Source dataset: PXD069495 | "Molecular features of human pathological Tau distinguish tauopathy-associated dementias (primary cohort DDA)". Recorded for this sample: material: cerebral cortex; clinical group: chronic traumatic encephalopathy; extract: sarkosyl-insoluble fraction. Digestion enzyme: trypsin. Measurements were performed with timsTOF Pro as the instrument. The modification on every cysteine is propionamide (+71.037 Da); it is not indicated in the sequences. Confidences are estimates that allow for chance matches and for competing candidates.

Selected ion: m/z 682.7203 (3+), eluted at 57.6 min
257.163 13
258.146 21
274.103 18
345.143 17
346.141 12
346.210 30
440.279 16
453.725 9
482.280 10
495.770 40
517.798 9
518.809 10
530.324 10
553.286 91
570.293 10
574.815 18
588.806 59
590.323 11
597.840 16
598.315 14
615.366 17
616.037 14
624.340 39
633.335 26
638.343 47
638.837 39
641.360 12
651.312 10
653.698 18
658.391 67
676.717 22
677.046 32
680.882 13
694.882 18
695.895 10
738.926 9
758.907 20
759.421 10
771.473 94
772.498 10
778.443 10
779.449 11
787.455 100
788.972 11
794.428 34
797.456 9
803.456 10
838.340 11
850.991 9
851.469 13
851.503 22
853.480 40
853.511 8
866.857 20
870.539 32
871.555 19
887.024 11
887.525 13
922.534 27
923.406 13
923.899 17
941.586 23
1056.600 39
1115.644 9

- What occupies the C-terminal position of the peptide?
  Lysine, K.

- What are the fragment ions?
  y3 = 346.210; y5 = 530.324; y6 = 658.391; y7 = 771.473; y8 = 870.539; y9 = 941.586; y10 = 1056.600; y14^2 = 738.926; y15^2 = 787.455; y16^2 = 851.503; y17^2 = 887.024; y18^2 = 922.534; y18^3 = 615.366; b3 = 274.103; b4 = 345.143; b6 = 570.293; b9 = 853.480; b10^2 = 495.770; b11^2 = 553.286; b12^2 = 588.806; b13^2 = 638.343; b14^2 = 694.882; b15^2 = 758.907; b16^2 = 794.428; y2-H2O = 257.163; y2-NH3 = 258.146; y6-NH3 = 641.360; y8-NH3 = 853.511; b8-H2O = 778.443; prec-H2O^3 = 676.717; prec-NH3^3 = 677.046; internal-PLLGHD = 633.335; y17^2 isotope = 887.525

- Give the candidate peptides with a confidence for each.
  SDAAKPLLGHDAVIQALAQK (high, 99%)